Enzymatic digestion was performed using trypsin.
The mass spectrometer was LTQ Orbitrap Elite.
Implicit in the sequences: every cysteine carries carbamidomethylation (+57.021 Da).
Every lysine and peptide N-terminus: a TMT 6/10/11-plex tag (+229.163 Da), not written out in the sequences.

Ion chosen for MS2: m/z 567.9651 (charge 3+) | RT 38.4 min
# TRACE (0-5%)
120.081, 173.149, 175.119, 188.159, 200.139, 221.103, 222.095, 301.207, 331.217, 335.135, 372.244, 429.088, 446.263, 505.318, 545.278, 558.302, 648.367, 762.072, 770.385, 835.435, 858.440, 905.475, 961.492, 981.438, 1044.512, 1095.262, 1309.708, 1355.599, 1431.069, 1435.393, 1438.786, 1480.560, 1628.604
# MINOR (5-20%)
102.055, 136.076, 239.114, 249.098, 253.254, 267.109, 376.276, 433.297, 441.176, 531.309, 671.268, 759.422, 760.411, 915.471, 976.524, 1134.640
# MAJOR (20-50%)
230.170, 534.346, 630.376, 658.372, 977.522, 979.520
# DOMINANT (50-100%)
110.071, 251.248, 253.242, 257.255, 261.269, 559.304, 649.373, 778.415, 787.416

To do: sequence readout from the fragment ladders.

Converting the precursor at m/z 567.9651 (3+) to neutral mass gives 1700.873 Da.

y ions, from the C-terminus, starting at water plus a proton (19.018):
y1 376.276: +357.258 = K(+229.16)
y2 433.297: +57.021 = G
y3 534.346: +101.049 = T
y4 649.373: +115.027 = D
y5 778.415: +129.042 = E
y6 915.471: +137.056 = H
y7 1044.512: +129.041 = E
Last y ion to MH+: 657.37 = an unassigned stretch

b-ion series, N-terminus onward, starting at 1.007 (a proton):
b1 331.217: +330.210 = T with the terminal +229.16
b3 559.304: +228.087 = a mass that would fit M + P, or N + N
b4 658.372: +99.068 = V
b5 787.416: +129.044 = E

So far the sequence reads T{228.087}VEHEDTGK, with masses in place of the unread parts.

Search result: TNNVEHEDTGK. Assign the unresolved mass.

- NN: calculated 228.086, observed 228.087
Total: 1700.874 Da calculated, 1700.873 Da from the precursor.

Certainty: secure, 99%
Ion assignments:
376.276	y(1)
433.297	y(2)
534.346	y(3)
649.373	y(4)
778.415	y(5)
915.471	y(6)
1044.512	y(7)
331.217	b(1)
559.304	b(3)
658.372	b(4)
787.416	b(5)
760.411	y(5)-H2O
770.385	b(5)-NH3
531.309	a(3)
630.376	a(4)
759.422	a(5)
239.114	int EH-CO
249.098	int EH-H2O
267.109	int EH
102.055	imm(E)
110.071	imm(H)
230.170	whole tag